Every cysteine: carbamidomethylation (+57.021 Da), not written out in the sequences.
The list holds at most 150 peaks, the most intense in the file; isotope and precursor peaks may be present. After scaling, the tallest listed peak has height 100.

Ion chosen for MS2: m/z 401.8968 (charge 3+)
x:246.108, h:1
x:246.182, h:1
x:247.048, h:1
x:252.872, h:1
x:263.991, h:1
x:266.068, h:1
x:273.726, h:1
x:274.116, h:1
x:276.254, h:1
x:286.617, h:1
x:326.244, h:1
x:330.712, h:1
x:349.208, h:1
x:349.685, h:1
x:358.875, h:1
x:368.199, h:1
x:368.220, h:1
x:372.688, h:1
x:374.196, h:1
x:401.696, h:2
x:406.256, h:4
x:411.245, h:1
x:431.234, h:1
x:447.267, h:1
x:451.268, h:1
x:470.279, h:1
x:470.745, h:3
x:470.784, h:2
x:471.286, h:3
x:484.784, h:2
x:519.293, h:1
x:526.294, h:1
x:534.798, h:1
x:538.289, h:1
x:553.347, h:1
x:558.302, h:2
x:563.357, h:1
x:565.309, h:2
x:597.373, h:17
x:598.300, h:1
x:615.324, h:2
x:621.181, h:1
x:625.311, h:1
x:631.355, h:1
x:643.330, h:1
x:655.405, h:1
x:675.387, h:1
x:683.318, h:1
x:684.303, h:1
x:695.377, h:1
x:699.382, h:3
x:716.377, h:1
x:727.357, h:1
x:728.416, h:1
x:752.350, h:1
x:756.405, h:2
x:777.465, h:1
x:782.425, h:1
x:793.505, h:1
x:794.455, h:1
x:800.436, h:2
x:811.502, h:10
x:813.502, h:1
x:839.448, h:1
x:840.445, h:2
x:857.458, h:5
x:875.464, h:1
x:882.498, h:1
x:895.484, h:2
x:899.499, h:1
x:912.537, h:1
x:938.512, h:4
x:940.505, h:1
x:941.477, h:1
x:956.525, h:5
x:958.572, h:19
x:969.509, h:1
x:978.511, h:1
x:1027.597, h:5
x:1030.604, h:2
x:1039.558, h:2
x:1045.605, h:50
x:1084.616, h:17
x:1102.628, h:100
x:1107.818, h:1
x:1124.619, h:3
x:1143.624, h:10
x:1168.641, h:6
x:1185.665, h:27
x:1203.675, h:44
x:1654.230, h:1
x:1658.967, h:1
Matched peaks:
246.182  y2
597.373  y5
811.502  y6
406.256  y6++
958.572  y7
1045.605  y8
349.208  y8+++
1102.628  y9
246.108  b3
372.688  b6++
857.458  b7
470.784  y7-H2O++
1027.597  y8-H2O
1084.616  y9-H2O
839.448  b7-H2O
941.477  b8-NH3
470.745  b8-H2O++
1039.558  b9-H2O
1203.675  parent
451.268  int HLTV
Top hit: TGSFK[+86.0368]HLTVK
Confidence: 90%
Modifications: hydroxyisobutyrylation on K5
Elemental formula: C55H90N14O16
Monoisotopic mass: 1202.6659 Da
Precursor error: +2.2 ppm
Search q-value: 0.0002
Residues whose order the peaks leave open: V9-K10

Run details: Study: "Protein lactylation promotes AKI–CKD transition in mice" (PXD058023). Sampled organism(s): Mus musculus. Digestion: trypsin. Analysis was carried out on timsTOF Pro. Multiply charged fragments may be listed at their singly charged m/z, since the data were charge-deconvoluted.